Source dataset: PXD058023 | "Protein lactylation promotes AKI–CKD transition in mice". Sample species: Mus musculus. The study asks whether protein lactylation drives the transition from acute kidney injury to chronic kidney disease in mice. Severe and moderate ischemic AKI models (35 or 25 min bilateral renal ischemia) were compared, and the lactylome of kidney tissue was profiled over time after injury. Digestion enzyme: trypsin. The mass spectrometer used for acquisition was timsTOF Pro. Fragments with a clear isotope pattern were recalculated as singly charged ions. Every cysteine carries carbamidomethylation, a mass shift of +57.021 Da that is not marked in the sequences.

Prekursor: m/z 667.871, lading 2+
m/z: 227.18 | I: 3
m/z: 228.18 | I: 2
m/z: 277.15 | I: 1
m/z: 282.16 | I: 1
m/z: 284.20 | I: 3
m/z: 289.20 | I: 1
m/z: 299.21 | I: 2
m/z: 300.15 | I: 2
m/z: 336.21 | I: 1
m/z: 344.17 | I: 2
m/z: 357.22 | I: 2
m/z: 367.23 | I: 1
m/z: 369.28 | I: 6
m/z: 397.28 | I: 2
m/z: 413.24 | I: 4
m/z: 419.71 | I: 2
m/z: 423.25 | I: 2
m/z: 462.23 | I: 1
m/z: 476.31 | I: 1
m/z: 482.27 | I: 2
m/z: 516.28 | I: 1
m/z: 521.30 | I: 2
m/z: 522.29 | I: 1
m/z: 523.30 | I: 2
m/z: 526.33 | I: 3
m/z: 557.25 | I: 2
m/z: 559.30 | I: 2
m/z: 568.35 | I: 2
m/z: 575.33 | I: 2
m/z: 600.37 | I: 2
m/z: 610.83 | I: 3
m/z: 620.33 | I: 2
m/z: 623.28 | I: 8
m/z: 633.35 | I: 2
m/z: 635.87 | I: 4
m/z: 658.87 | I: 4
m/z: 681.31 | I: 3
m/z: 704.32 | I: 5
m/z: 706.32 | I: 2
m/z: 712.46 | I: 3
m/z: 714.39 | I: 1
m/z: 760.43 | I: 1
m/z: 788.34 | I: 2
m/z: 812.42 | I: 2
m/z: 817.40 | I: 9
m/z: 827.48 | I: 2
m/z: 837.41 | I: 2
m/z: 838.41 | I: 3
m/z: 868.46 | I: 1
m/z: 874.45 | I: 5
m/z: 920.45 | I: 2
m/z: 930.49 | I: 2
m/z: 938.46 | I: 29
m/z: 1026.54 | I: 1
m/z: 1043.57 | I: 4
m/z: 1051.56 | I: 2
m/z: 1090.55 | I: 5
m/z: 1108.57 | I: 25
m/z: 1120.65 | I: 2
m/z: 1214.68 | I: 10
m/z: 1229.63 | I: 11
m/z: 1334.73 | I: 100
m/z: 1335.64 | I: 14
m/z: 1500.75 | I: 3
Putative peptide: LLGITK[+86.0368]DSVM[+15.9949]R (strong, 90%)
Mods: hydroxyisobutyrylation on K6 and oxidation on M10; Calculated mass: 1333.7275 Da; Matched intensity: 57%; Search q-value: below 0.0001; From protein: Talin-2 (Tln2, Q71LX4); Position in protein: 332-342
Explained peaks:
m/z 227.18: b(2)
m/z 284.20: b(3)
m/z 397.28: b(4)
m/z 623.28: y(5)
m/z 635.87: p-CH4SO^2
m/z 658.87: p-H2O^2
m/z 712.46: b(6)
m/z 827.48: b(7)
m/z 837.41: y(6)
m/z 920.45: y(7)-H2O
m/z 938.46: y(7)
m/z 1051.56: y(8)
m/z 1090.55: y(9)-H2O
m/z 1108.57: y(9)
m/z 1334.73: p